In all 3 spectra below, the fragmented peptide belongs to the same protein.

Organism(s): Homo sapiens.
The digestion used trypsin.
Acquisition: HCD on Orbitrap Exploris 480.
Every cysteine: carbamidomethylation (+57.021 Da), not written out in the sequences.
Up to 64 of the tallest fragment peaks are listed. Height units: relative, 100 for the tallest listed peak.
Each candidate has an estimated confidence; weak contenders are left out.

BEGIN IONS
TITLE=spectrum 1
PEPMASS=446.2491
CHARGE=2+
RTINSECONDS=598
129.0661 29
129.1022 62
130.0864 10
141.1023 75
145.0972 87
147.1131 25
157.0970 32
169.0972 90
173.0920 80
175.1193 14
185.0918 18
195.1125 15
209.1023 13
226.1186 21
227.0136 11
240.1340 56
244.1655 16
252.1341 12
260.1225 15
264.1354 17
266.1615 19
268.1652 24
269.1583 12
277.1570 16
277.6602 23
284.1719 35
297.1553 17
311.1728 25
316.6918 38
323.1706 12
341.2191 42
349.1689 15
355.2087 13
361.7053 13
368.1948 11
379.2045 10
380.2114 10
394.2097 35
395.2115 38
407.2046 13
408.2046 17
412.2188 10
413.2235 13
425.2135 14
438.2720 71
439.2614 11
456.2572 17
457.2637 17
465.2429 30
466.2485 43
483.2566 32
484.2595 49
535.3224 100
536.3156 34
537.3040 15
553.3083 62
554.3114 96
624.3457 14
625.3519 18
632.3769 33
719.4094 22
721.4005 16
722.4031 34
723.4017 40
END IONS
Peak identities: 147.1131 (y1), 244.1655 (y2), 341.2191 (y3), 438.2720 (y4), 535.3224 (y5), 268.1652 (y5^2), 632.3769 (y6), 316.6918 (y6^2), 719.4094 (y7), 173.0920 (b2), 260.1225 (b3), 129.1022 (y1-H2O), 130.0864 (y1-NH3), 145.0972 (a2)
Putative peptide: TASPPPPPK
Assignment confidence: 99%
Close rivals: nothing close

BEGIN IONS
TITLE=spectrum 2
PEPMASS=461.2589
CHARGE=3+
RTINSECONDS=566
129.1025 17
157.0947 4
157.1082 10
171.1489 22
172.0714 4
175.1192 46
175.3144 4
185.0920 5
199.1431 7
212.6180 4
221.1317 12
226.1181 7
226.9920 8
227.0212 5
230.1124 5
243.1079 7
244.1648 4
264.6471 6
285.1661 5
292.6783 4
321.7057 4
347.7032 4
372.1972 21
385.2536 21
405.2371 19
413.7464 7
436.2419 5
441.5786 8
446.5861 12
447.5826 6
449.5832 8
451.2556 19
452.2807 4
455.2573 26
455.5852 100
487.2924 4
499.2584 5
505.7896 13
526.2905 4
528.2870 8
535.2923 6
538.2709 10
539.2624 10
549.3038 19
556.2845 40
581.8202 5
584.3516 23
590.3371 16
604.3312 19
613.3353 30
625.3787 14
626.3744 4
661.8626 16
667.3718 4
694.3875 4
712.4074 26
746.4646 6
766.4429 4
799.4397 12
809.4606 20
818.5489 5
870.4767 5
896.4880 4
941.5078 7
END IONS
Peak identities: 175.1192 (y1), 385.2536 (y3), 321.7057 (y5^2), 413.7464 (y7^2), 505.7896 (y9^2), 549.3038 (y10^2), 613.3353 (y11^2), 285.1661 (b2), 372.1972 (b3), 556.2845 (b5), 499.2584 (b9^2), 604.3312 (b11^2), 157.1082 (y1-H2O), 625.3787 (y5-NH3), 712.4074 (y6-NH3), 809.4606 (y7-NH3), 405.2371 (y7-NH3^2), 896.4880 (y8-NH3), 538.2709 (b5-H2O), 539.2624 (b5-NH3), 528.2870 (a5), 455.2573 (parent-H2O^3), 455.5852 (parent-NH3^3), 185.0920 (int(SP))
Putative peptide: RQSPSPSTRPIR
Assignment confidence: 99%
Close rivals: nothing close

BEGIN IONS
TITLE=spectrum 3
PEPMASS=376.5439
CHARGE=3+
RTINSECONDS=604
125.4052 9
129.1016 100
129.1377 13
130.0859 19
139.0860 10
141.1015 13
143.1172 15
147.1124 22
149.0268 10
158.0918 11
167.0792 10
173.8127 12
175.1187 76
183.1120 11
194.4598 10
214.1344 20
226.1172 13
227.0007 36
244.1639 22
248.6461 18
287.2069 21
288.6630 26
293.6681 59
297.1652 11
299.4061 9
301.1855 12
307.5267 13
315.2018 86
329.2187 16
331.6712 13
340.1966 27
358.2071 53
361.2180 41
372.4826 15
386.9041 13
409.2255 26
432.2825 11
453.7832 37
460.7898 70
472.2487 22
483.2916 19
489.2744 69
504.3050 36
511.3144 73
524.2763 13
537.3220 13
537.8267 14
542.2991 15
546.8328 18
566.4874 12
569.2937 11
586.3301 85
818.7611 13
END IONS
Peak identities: 175.1187 (y1), 361.2180 (y3), 489.2744 (y4), 586.3301 (y5), 293.6681 (y5^2), 358.2071 (b4), 542.2991 (b6), 158.0918 (y1-NH3), 472.2487 (y4-NH3), 183.1120 (b2-NH3), 340.1966 (b4-H2O), 524.2763 (b6-H2O)
Putative peptide: KAASPSPQSVR
Assignment confidence: 99%
Close rivals: nothing close

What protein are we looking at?
Serine/arginine repetitive matrix protein 1 (SRRM1, Q8IYB3).

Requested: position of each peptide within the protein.
TASPPPPPK (614-622), RQSPSPSTRPIR (711-722), KAASPSPQSVR (735-745).

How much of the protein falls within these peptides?
4% coverage, from 32 of 904 residues.